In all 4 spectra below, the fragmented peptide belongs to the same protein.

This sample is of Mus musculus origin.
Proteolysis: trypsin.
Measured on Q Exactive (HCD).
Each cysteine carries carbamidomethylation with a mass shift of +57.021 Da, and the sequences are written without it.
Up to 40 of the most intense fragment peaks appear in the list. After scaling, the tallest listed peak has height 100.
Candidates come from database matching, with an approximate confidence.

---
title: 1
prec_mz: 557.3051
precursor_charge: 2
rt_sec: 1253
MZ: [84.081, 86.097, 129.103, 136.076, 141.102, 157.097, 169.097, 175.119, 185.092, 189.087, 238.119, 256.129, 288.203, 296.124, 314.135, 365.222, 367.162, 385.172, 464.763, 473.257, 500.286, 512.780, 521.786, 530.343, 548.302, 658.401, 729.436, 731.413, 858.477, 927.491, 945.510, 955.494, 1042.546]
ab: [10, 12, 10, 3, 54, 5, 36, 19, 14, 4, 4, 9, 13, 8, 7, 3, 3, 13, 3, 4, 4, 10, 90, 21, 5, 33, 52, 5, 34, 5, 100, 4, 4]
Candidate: APSEAQK(+114.04)IR (99%)
Ion assignments: 86.097 [imm L/I], 141.102 [a2], 157.097 [internal-PS-CO], 169.097 [b2], 175.119 [y1], 185.092 [internal-PS], 238.119 [b3-H2O], 256.129 [b3], 288.203 [y2], 296.124 [internal-PSE-H2O], 314.135 [internal-PSE], 365.222 [y5 2+], 367.162 [b4-H2O], 385.172 [b4], 473.257 [y7 2+], 512.780 [y8-H2O 2+], 521.786 [y8 2+], 530.343 [y3], 548.302 [precursor-H2O 2+], 658.401 [y4], 729.436 [y5], 858.477 [y6], 945.510 [y7]

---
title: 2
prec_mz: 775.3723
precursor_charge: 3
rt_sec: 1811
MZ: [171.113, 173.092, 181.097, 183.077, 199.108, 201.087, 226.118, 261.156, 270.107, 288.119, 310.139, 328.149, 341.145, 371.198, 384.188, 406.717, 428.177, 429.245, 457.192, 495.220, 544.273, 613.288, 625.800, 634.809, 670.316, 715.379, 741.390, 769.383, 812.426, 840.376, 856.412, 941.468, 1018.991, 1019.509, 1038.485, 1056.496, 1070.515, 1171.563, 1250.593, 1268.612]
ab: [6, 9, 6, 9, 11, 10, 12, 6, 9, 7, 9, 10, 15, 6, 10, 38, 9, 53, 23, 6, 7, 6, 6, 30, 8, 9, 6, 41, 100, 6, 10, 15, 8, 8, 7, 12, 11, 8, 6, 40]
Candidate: EASPQDSK(+114.04)VPTEEPGTQPANK (99%)
Ion assignments: 171.113 [internal-PT-CO], 173.092 [a2], 181.097 [internal-PT-H2O], 183.077 [b2-H2O], 199.108 [internal-PT], 201.087 [b2], 226.118 [internal-PQ], 261.156 [y2], 270.107 [b3-H2O], 288.119 [b3], 310.139 [internal-PTE-H2O], 328.149 [internal-PTE], 341.145 [internal-PQD], 384.188 [internal-ASPQ], 406.717 [y8 2+], 428.177 [internal-SPQD], 429.245 [y4], 457.192 [internal-PTEE], 495.220 [b5-H2O], 544.273 [internal-DSK(+114.04)V], 625.800 [y12-H2O 2+], 634.809 [y12 2+], 670.316 [internal-PQDSK(+114.04)], 715.379 [y7], 769.383 [internal-PQDSK(+114.04)V], 812.426 [y8], 941.468 [y9], 1018.991 [y18 2+], 1038.485 [b9-H2O], 1056.496 [b9], 1070.515 [y10], 1171.563 [y11], 1250.593 [y12-H2O], 1268.612 [y12]

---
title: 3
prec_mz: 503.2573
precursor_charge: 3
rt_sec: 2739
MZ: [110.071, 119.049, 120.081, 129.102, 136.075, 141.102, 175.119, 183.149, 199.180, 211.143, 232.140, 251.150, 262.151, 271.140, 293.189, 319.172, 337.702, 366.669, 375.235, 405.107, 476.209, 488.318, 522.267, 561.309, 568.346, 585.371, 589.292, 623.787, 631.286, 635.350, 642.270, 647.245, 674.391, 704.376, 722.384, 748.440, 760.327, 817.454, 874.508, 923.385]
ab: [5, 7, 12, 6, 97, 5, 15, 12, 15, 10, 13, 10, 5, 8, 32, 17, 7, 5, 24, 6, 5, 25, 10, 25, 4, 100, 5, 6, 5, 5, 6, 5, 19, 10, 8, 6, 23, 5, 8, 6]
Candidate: LK(+114.04)DCEYPLISR (99%)
Ion assignments: 136.075 [imm Y], 175.119 [y1], 183.149 [internal-PL-CO], 211.143 [internal-PL], 262.151 [y2], 293.189 [y5 2+], 375.235 [y3], 405.107 [internal-DCE], 488.318 [y4], 568.346 [y5-NH3], 585.371 [y5], 631.286 [b4], 647.245 [internal-K(+114.04)DCE], 748.440 [y6], 760.327 [b5], 923.385 [b6]

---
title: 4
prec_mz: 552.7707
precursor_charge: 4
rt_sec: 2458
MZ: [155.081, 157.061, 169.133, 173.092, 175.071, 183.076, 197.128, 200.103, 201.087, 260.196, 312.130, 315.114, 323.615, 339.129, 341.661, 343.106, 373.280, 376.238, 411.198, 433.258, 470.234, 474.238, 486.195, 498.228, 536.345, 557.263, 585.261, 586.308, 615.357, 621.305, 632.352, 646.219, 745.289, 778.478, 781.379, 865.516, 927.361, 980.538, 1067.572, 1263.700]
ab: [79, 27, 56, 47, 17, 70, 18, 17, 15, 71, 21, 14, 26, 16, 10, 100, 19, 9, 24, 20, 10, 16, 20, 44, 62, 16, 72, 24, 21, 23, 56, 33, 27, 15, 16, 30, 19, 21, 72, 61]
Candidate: EACSSSSHVPVSDSK(+114.04)YILK (99%)
Ion assignments: 157.061 [internal-SS-H2O], 169.133 [internal-VP-CO], 173.092 [a2], 175.071 [internal-SS], 183.076 [b2-H2O], 197.128 [internal-VP], 201.087 [b2], 260.196 [y2], 312.130 [internal-SSH], 343.106 [b3-H2O], 373.280 [y3], 411.198 [internal-SSHV], 433.258 [y6 2+], 536.345 [y4], 632.352 [y10 2+], 778.478 [y5], 865.516 [y6], 927.361 [b9-H2O], 980.538 [y7], 1067.572 [y8], 1263.700 [y10]

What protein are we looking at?
Ras association domain-containing protein 4 (Rassf4, Q8CB96).

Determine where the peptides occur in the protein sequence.
EACSSSSHVPVSDSKYILK (3-21), EASPQDSKVPTEEPGTQPANK (96-116), APSEAQKIR (156-164), LKDCEYPLISR (234-244).

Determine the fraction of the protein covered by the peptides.
They cover 60 of 322 residues (19%).